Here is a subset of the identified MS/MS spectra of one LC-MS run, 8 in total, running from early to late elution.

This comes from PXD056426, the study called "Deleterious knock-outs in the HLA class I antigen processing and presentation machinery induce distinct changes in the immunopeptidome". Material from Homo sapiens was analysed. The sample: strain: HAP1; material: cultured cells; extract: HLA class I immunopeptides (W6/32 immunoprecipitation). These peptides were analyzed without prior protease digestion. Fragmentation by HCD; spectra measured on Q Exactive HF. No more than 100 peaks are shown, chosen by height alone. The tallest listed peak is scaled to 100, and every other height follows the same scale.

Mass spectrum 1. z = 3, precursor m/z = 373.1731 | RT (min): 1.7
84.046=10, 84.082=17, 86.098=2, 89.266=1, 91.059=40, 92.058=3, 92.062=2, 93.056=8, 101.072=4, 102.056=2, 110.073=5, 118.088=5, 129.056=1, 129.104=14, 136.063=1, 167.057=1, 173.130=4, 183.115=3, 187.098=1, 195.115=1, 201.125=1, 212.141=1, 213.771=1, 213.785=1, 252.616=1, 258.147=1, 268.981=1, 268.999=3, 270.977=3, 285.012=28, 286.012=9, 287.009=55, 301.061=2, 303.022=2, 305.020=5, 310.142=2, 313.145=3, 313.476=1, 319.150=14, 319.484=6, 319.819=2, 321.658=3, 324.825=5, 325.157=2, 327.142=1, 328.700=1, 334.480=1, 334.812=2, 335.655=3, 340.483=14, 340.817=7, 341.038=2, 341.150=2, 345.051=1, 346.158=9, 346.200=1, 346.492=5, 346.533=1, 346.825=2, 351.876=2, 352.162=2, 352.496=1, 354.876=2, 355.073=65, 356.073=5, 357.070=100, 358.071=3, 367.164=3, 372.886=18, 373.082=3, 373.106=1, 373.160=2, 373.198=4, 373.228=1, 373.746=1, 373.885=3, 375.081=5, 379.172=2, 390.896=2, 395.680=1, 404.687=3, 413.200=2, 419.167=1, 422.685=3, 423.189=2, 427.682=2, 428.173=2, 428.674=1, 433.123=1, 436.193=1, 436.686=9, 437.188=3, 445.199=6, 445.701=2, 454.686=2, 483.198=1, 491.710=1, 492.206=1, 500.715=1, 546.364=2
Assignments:
mz,ion
84.046,immonium E-18
84.082,immonium K-17
101.072,immonium Q
102.056,immonium E
110.073,immonium H
118.088,y1
212.141,b2-64
327.142,b5-17^2
335.655,b5^2
379.172,b6^2
427.682,b7-18^2
428.173,b7-17^2
428.674,b7-17^2 M+1
436.686,b7^2
437.188,b7^2 M+1
491.710,b8-18^2
492.206,b8-18^2 M+1
500.715,b8^2
Sequence: KM[+15.9949]QEHSDQV, 0.90

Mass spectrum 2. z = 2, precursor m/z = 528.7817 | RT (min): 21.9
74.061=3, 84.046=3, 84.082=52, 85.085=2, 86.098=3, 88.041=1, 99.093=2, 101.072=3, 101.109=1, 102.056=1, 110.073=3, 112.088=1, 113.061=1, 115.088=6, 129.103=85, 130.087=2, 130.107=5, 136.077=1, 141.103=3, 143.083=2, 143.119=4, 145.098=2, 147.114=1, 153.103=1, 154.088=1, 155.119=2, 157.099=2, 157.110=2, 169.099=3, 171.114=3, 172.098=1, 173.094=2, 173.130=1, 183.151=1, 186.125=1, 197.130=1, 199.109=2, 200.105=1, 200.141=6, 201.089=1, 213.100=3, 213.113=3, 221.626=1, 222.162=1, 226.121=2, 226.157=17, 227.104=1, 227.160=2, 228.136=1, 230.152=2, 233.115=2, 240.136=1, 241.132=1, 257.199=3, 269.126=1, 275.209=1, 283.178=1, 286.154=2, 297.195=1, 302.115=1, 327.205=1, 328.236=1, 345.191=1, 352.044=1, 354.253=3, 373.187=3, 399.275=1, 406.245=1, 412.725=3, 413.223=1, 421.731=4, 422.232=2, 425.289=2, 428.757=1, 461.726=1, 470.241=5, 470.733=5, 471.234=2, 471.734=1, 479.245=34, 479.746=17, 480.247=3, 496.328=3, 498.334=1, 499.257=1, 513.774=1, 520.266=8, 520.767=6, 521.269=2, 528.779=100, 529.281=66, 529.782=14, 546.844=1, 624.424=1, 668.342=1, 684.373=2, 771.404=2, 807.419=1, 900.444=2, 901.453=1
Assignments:
mz,ion
74.061,immonium T
84.046,immonium E-18
88.041,immonium D
102.056,immonium E
112.088,immonium R-17
233.115,y2
269.126,b2-17
286.154,b2
345.191,a3
373.187,b3
412.725,b7^2
413.223,b7^2 M+1
461.726,b8-17^2
470.241,b4
520.266,parent-17^2
520.767,parent-17^2 M+1
521.269,parent-17^2 M+2
528.779,parent^2
529.281,parent^2 M+1
529.782,parent^2 M+2
668.342,b6
684.373,y6
771.404,y7
807.419,b7-17
900.444,y8
901.453,y8 M+1
Sequence: RESPPTRDV, 0.90

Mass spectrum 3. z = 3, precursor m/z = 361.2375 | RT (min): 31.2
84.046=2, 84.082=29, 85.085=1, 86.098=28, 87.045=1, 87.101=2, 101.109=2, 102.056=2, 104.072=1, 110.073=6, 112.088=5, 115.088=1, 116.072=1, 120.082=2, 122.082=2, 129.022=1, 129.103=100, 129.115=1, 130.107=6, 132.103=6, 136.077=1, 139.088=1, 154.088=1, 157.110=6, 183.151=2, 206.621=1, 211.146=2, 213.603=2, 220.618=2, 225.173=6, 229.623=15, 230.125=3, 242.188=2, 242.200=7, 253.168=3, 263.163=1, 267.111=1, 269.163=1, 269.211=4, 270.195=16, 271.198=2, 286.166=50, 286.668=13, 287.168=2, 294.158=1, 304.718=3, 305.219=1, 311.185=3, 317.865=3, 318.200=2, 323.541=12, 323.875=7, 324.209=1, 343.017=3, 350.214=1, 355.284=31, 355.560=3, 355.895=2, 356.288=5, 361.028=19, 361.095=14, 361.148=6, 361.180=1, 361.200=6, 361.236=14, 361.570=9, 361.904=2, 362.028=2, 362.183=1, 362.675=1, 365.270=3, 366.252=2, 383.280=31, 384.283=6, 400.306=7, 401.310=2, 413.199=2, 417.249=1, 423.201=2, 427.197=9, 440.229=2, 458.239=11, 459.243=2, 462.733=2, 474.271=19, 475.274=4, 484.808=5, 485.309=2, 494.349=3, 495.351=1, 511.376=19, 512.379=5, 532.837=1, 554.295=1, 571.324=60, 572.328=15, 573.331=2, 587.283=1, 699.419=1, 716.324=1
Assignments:
mz,ion
84.046,immonium E-18
84.082,immonium K-17
85.085,immonium K-17 M+1
86.098,immonium L/I
87.101,immonium L/I M+1
101.109,immonium K
102.056,immonium E
112.088,immonium R-17
129.115,a1
132.103,y1
242.188,LK internal
242.200,a2
253.168,b2-17
270.195,b2
271.198,b2 M+1
286.166,y5^2
286.668,y5^2 M+1
287.168,y5^2 M+2
304.718,b5^2
305.219,b5^2 M+1
311.185,PGR internal
350.214,y6^2
355.284,a3
355.560,parent-17^3
355.895,parent-17^3 M+1
356.288,a3 M+1
361.236,parent^3
361.570,parent^3 M+1
361.904,parent^3 M+2
365.270,b3-18
366.252,b3-17
383.280,b3
384.283,b3 M+1
417.249,y3
440.229,PGRE internal
474.271,y4
475.274,y4 M+1
494.349,b4-17
495.351,b4-17 M+1
511.376,b4
512.379,b4 M+1
554.295,y5-17
571.324,y5
572.328,y5 M+1
573.331,y5 M+2
699.419,y6
Sequence: RILKPGREL, 0.99

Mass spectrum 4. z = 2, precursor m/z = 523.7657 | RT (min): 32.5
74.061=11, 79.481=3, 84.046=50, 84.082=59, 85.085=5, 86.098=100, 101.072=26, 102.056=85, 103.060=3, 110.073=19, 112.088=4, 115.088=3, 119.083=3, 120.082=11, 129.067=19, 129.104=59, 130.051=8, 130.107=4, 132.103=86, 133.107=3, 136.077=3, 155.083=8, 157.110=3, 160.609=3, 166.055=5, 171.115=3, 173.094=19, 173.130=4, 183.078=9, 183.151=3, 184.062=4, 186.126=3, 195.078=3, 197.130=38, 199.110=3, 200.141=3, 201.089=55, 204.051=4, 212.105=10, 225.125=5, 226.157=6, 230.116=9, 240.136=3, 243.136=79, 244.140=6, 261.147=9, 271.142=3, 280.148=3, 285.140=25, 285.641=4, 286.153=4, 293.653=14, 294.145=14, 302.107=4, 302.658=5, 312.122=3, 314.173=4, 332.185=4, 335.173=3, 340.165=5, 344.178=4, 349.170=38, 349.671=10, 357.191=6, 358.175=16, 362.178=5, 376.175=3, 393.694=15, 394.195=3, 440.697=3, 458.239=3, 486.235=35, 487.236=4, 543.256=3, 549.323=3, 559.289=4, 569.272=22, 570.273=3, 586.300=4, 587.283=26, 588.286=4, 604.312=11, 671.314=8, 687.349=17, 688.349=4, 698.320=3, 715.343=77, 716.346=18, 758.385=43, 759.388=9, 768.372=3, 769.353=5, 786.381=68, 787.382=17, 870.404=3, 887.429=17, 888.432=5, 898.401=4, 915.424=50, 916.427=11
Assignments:
mz,ion
74.061,immonium T
84.046,immonium E-18
86.098,immonium L/I
101.072,immonium Q
102.056,immonium E
103.060,immonium E M+1
112.088,immonium R-17
132.103,y1
133.107,y1 M+1
173.094,EA-28 internal
183.078,EA-18 internal
201.089,EA internal
212.105,TQ-18 internal
230.116,TQ internal
243.136,y2-18
244.140,y2-18 M+1
261.147,y2
285.140,b5-18^2
285.641,b5-18^2 M+1
286.153,b2
294.145,b5^2
314.173,y3-18
332.185,y3
340.165,b3-17
349.170,b6-18^2
349.671,b6-18^2 M+1
357.191,b3
358.175,b6^2
393.694,b7^2
394.195,b7^2 M+1
458.239,a4
486.235,b4
487.236,b4 M+1
559.289,a5
569.272,b5-18
570.273,b5-18 M+1
587.283,b5
588.286,b5 M+1
687.349,a6
688.349,a6 M+1
698.320,b6-17
715.343,b6
716.346,b6 M+1
758.385,a7
759.388,a7 M+1
768.372,b7-18
769.353,b7-17
786.381,b7
787.382,b7 M+1
887.429,a8
888.432,a8 M+1
898.401,b8-17
915.424,b8
916.427,b8 M+1
Sequence: REAETQAEI, 0.99

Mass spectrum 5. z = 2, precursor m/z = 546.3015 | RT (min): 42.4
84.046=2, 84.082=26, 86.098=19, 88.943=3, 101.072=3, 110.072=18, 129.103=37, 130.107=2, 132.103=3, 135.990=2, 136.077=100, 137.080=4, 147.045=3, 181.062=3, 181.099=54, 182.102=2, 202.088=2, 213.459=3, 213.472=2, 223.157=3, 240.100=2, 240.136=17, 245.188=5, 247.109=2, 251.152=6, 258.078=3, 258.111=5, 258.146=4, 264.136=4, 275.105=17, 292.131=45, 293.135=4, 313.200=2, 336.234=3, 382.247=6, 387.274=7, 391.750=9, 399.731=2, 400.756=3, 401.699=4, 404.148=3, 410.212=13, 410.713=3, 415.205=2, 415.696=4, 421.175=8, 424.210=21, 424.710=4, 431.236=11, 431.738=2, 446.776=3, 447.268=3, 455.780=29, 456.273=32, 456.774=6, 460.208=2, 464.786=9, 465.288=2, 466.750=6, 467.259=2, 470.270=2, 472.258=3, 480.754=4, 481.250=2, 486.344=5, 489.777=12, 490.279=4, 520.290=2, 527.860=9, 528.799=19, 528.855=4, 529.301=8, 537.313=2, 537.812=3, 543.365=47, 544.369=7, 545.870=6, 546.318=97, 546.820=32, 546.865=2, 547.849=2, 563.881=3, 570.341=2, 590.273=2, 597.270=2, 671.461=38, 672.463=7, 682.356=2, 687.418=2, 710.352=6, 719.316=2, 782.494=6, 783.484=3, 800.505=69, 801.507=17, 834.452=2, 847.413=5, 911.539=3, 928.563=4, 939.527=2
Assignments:
mz,ion
84.046,immonium E-18
84.082,immonium K-17
86.098,immonium L/I
110.072,immonium H
132.103,y1
240.136,b2-18
245.188,y2
258.146,b2
382.247,y3
415.205,b7-18^2
415.696,b7-17^2
424.210,b7^2
424.710,b7^2 M+1
460.208,b4
480.754,b8^2
481.250,b8^2 M+1
597.270,b5
682.356,a6
710.352,b6
834.452,y7
847.413,b7
Sequence: KESDHIHII, 0.90
Another precursor seems to contribute: YQEKGVRVL (2+, m/z 546.32): b2 292.131, y3 387.274, b3 421.175, y4 486.344, y5 543.365, y6 671.461, y7 800.505, y8 928.563

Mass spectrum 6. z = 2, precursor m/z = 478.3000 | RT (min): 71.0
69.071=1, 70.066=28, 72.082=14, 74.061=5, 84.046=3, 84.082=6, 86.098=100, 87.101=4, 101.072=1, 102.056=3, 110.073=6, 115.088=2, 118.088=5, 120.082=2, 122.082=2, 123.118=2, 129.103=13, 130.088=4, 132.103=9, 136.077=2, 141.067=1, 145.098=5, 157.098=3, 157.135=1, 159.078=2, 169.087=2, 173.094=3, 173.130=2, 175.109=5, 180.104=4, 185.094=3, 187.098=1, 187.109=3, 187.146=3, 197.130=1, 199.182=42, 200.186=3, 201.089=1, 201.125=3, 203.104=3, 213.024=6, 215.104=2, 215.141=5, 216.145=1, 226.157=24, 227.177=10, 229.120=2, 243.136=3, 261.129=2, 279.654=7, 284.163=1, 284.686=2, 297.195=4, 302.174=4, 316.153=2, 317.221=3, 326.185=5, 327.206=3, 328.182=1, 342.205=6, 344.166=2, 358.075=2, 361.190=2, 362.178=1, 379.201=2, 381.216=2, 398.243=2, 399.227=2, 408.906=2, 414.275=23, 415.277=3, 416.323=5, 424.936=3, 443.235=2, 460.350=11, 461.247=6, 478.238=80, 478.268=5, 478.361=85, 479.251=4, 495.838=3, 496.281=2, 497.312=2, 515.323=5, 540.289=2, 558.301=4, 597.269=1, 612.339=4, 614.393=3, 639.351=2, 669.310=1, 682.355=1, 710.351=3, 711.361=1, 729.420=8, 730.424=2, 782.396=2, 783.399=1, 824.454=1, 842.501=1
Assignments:
mz,ion
70.066,immonium P
72.082,immonium V
74.061,immonium T
84.082,immonium K-17
86.098,immonium L/I
87.101,immonium L/I M+1
118.088,y1
173.130,VT-28 internal
187.109,DV-28 internal
199.182,a2
200.186,a2 M+1
201.125,VT internal
215.104,DV internal
226.157,PK internal
227.177,b2
229.120,LD internal
297.195,PKA internal
316.153,DVT internal
317.221,y3
327.206,TPK internal
342.205,b3
398.243,TPKA internal
414.275,y4
415.277,y4 M+1
497.312,y5-18
515.323,y5
614.393,y6
729.420,y7
730.424,y7 M+1
842.501,y8
Sequence: LLDVTPKAV, 0.99

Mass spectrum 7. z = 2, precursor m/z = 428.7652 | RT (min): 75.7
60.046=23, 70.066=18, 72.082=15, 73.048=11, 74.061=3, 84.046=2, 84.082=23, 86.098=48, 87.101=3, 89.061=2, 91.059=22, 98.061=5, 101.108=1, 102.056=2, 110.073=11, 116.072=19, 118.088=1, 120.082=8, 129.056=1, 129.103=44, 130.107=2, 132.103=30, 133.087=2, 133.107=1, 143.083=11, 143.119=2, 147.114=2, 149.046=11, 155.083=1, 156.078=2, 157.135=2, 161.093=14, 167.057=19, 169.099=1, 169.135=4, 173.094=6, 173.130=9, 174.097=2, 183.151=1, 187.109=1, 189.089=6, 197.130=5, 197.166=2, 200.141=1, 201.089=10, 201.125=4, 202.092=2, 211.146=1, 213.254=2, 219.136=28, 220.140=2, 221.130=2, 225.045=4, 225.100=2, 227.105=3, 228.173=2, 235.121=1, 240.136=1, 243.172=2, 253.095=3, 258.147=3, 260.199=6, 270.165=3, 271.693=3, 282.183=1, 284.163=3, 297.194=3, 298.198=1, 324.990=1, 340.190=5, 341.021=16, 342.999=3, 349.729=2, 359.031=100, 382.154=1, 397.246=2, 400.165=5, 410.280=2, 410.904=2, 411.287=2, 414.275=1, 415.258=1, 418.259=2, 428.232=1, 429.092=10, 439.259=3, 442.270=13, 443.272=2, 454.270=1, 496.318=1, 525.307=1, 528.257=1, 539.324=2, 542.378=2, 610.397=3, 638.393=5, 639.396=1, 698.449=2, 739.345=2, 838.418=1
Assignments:
mz,ion
60.046,immonium S
70.066,immonium P
72.082,immonium V
84.046,immonium E-18
84.082,immonium K-17
86.098,immonium L/I
87.101,immonium L/I M+1
101.108,a1
102.056,immonium E
132.103,y1
133.107,y1 M+1
201.125,y2-18
219.136,y2
220.140,y2 M+1
240.136,b2-18
258.147,b2
270.165,b5^2
282.183,ALP internal
284.163,PVS internal
397.246,y4-18
414.275,a4
415.258,y4
442.270,b4
443.272,b4 M+1
539.324,b5
610.397,a6
638.393,b6
639.396,b6 M+1
Sequence: KEALPVSL, 0.98

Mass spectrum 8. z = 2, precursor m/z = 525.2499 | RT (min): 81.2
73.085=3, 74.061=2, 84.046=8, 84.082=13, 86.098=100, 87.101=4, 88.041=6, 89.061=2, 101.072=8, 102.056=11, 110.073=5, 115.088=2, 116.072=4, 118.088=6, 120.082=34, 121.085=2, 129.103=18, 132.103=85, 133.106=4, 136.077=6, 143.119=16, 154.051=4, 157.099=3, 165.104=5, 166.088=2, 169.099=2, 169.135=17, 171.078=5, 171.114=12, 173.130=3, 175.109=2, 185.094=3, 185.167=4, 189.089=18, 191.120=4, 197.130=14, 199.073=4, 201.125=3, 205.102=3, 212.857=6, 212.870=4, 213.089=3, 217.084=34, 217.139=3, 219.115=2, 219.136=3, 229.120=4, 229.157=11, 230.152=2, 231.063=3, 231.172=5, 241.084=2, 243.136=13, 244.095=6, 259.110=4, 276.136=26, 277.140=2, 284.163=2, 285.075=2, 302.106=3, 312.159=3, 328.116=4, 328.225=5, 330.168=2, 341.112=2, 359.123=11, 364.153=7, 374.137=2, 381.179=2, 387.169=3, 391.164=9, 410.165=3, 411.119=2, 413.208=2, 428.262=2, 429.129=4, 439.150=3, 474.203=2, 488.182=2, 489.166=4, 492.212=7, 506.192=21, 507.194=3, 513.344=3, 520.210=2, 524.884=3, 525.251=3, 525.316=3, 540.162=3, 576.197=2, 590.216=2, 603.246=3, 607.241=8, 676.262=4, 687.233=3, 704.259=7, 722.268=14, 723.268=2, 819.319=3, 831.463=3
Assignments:
mz,ion
84.046,immonium E-18
86.098,immonium L/I
87.101,immonium L/I M+1
88.041,immonium D
101.072,immonium Q
102.056,immonium E
120.082,immonium F
121.085,immonium F M+1
132.103,y1
133.106,y1 M+1
169.135,PV-28 internal
185.094,DP-28 internal
189.089,a2
197.130,PV internal
199.073,b2-18
213.089,DP internal
217.084,b2
231.063,DD internal
231.172,y2
244.095,QD internal
276.136,FQ internal
277.140,FQ internal M+1
312.159,DPV internal
328.116,DDP internal
328.225,y3
359.123,QDD internal
364.153,b3
391.164,FQD internal
474.203,b4-18
492.212,b4
506.192,FQDD internal
507.194,FQDD internal M+1
520.210,EFQD internal
525.251,parent^2
590.216,b5-17
607.241,b5
704.259,b6-18
722.268,b6
723.268,b6 M+1
819.319,b7
Sequence: SEFQDDPVL, 0.99